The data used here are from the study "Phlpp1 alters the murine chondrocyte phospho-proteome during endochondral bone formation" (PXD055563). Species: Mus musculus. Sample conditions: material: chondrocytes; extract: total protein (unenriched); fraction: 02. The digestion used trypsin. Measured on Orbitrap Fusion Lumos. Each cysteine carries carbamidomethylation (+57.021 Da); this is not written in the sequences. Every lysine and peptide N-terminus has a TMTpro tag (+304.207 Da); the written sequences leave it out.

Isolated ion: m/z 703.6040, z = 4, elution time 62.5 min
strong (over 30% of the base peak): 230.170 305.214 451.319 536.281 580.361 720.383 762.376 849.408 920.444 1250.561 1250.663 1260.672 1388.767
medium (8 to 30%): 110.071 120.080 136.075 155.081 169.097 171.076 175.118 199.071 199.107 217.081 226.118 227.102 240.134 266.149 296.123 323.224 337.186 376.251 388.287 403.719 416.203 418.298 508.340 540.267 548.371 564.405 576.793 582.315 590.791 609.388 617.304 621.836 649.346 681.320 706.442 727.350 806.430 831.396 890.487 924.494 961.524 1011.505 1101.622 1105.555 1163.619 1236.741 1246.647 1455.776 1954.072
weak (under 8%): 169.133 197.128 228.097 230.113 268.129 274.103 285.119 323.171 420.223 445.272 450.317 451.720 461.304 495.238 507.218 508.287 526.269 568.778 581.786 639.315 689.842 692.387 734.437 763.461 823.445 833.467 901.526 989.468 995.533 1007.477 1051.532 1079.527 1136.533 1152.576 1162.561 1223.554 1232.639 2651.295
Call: ACPESASEGSSALPPAATQDEK (99%)
Modifications: only the fixed ones; Formula: C105[13C]14H193N27[15N]4O44S; Precursor error: -0.7 ppm; Explained intensity: 35%; Cleavages seen: 13 of 21; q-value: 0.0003; From protein: Cordon-bleu protein-like 1 (Cobll1, Q3UMF0); Taxon: Mus musculus; Order taken from the database: P3-E4, E8-L13, P15-A16, Q19-D20
Interpreted peaks: 240.134 = int. PAA, 266.149 = int. PPA, 274.103 = int. SEG, 305.214 = cleaved tag, 337.186 = int. PPAA, 376.251 = b1, 451.319 = y1, 508.287 = a2, 536.281 = b2, 580.361 = y2, 582.315 = y8++, 621.836 = y9-H2O++, 762.376 = b4, 823.445 = y4, 831.396 = b5-H2O, 849.408 = b5, 920.444 = b6, 924.494 = y5, 989.468 = b7-H2O, 995.533 = y6, 1007.477 = b7, 1163.619 = y8, 1260.672 = y9